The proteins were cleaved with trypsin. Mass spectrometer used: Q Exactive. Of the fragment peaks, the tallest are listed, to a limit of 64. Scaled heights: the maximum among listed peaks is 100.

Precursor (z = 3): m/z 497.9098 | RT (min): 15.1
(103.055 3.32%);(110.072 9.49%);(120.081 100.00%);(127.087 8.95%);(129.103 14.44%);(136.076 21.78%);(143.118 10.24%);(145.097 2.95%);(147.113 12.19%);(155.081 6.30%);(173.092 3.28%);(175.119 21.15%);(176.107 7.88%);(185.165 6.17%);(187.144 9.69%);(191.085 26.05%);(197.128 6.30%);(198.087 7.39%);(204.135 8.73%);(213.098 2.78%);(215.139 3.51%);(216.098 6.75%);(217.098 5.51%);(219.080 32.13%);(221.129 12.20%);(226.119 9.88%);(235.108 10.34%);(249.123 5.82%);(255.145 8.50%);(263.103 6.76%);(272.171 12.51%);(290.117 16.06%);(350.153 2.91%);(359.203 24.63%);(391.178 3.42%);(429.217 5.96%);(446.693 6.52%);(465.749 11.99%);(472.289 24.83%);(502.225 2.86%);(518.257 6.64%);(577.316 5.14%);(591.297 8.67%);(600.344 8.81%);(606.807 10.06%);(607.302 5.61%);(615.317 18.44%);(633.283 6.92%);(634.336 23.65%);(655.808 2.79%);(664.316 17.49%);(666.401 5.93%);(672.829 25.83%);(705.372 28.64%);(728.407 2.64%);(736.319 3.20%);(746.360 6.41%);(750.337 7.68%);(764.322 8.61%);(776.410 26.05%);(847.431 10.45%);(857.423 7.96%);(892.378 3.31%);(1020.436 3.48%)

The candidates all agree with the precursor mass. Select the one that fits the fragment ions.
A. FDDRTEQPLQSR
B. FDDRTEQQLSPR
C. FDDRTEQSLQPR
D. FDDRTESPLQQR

FDDRTEQQLSPR, option B.

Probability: 99%
What each peak is: 175.119 is y1; 272.171 is y2; 359.203 is y3; 472.289 is y4; 600.344 is y5; 728.407 is y6; 615.317 is y10++; 672.829 is y11++; 263.103 is b2; 764.322 is b6; 892.378 is b7; 446.693 is b7++; 1020.436 is b8; 255.145 is y2-NH3; 606.807 is y10-NH3++; 664.316 is y11-NH3++; 235.108 is a2; 746.360 is p++; 502.225 is internal-DRTE; 120.081 is immonium F